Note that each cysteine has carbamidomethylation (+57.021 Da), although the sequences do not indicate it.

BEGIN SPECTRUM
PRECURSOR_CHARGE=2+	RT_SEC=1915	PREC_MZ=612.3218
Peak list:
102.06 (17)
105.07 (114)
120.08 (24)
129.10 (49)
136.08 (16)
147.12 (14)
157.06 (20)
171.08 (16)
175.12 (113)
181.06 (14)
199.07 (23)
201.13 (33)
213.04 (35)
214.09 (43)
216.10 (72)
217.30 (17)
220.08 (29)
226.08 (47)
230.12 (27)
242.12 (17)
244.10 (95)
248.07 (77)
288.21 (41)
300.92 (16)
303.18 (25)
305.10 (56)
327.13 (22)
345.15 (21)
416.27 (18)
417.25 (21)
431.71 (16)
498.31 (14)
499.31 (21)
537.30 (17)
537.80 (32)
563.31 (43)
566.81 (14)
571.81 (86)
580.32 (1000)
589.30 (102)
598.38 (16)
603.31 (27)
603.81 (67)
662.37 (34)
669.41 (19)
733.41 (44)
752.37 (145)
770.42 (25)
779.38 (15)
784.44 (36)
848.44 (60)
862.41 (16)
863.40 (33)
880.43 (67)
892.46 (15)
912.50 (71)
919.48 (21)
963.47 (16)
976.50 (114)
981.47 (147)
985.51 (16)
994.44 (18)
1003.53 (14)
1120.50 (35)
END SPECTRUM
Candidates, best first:
1. RLVEM(+15.99)QFER, probability 0.90
PTMs: oxidation on M5 | Formula: C52H86N16O16S | Mass error: +13.2 ppm | Bonds covered: 2 of 8 | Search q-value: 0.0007 | Order not fixed by the main ion series: R1-E4, M5-E8
Peaks accounted for:
y(1) 175.12
b(4) 498.31
y(8)-CH4SO 1003.53
b(8)-CH4SO 985.51
prec-H2O++ 603.31
prec-NH3++ 603.81
immonium F 120.08

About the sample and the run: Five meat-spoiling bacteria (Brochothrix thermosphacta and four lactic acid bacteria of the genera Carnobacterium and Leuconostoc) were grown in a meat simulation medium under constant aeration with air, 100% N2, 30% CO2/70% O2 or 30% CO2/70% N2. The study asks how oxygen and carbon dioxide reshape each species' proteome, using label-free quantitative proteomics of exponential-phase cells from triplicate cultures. Sample details: material: bacterial cells; medium: meat simulation medium; time: exponential growth phase. The enzyme used for digestion was trypsin. Recorded with HCD fragmentation (instrument: Q Exactive HF-X).